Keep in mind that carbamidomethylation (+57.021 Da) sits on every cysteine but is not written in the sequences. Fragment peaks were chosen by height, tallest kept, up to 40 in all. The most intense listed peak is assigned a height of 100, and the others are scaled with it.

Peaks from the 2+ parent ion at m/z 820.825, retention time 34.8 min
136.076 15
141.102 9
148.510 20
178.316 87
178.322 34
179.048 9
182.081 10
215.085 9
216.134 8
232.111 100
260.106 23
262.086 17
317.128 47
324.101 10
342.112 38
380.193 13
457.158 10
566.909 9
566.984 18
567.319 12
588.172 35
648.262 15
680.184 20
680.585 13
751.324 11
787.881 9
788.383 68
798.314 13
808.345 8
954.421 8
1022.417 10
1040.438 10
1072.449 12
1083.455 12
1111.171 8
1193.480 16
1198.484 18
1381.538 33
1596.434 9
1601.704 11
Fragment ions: {"y1": 182.081, "y2": 342.112, "y9": 1193.480, "y11": 1381.538, "b2": 260.106, "b3": 317.128, "b8": 954.421, "b9": 1083.455, "b10": 1198.484, "y2-H2O": 324.101, "b7-H2O": 808.345, "a2": 232.111, "immonium Y": 136.076}
Sequence: CVGMSKYQEDTCY
How sure: confident
PTMs: only the fixed ones | Protein match: Haptoglobin-related protein (HPR, P00739) | Species: Homo sapiens

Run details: Species: Homo sapiens. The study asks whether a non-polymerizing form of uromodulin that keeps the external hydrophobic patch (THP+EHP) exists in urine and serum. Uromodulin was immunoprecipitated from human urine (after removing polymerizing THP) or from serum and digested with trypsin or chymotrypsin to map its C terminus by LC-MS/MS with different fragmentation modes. The sample: method: Orbitrap Fusion Lumos, chymotrypsin digest, EThcD. Digested with chymotrypsin. Fragmentation method: HCD.